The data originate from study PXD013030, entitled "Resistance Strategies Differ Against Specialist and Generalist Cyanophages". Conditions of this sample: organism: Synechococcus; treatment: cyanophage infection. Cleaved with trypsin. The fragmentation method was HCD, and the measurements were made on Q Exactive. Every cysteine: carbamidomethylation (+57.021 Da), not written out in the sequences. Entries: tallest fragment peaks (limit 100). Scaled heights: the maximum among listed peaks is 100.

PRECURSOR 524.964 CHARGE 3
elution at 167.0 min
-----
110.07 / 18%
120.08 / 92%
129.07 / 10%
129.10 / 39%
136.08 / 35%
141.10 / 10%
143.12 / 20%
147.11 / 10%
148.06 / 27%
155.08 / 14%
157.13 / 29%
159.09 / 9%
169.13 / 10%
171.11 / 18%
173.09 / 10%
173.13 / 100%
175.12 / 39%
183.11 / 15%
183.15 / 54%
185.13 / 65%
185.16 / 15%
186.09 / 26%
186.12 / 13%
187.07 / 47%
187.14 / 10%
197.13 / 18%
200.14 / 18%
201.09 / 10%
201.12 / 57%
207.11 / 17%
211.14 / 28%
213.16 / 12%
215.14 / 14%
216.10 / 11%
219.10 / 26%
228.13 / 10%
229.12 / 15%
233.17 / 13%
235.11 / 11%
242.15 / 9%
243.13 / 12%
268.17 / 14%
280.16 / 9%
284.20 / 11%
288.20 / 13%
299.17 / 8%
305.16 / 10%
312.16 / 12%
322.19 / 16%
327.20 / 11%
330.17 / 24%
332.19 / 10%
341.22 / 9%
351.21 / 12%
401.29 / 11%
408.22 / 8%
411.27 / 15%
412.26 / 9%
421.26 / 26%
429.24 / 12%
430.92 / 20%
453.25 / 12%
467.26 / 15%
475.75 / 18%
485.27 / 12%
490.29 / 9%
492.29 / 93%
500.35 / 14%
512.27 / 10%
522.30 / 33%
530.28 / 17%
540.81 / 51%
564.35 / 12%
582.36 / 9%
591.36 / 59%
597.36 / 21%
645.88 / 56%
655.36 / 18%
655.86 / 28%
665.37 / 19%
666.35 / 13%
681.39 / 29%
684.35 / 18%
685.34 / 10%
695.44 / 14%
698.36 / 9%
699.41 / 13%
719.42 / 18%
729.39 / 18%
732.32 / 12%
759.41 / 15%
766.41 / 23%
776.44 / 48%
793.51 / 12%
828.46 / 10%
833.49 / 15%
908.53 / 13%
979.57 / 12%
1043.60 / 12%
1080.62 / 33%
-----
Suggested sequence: TVEVTPGIGQVAVFR (0.99)
Mods: none; Elemental formula: C71H117N19O21; Monoisotopic mass: 1571.8671 Da; Bond coverage: 12 of 14
Matched peaks:
120.08 → Imm-F
173.13 → a2
175.12 → y1
183.11 → b2-H2O
201.12 → b2
228.13 → int. GIG
268.17 → int. PGI
299.17 → int. IGQ
305.16 → y2-NH3
312.16 → b3-H2O
322.19 → y2
330.17 → b3
421.26 → y3
429.24 → b4
453.25 → int. PGIGQ
492.29 → y4
512.27 → b5-H2O
522.30 → y10++
530.28 → b5
591.36 → y5
684.35 → b7
719.42 → y6
759.41 → y7-NH3
776.44 → y7
1043.60 → y10